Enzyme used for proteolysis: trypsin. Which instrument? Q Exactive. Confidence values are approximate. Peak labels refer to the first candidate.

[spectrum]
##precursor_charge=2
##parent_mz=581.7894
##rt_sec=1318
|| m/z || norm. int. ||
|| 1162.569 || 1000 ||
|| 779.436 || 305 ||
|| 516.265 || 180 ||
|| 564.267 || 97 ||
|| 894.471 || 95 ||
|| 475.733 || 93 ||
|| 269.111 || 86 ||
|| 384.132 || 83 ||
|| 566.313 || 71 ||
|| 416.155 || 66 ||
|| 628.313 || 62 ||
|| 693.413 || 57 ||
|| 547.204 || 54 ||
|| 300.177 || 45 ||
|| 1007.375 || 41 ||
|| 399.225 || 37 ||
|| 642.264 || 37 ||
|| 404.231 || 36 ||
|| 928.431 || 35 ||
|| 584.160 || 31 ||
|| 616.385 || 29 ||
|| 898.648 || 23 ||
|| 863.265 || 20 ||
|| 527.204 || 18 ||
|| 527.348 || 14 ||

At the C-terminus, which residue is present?
R, arginine.

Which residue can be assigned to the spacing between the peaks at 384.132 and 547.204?
The gap amounts to 163.072; the matching residue is tyrosine (Y) at residue mass 163.063.

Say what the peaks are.
1162.569 precursor; 779.436 y7; 516.265 y9^2; 894.471 y8; 269.111 b2; 384.132 b3; 547.204 b4; 300.177 y6-NH3^2; 642.264 b5-H2O; 404.231 y4; 616.385 y6

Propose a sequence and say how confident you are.
MHDYLVATGR
Confidence: 99%

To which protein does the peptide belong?
Aconitate hydratase, mitochondrial (CHLRE_01g042750v5, A0A2K3E7I5), residues 344 to 353.

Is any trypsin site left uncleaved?
No missed cleavages.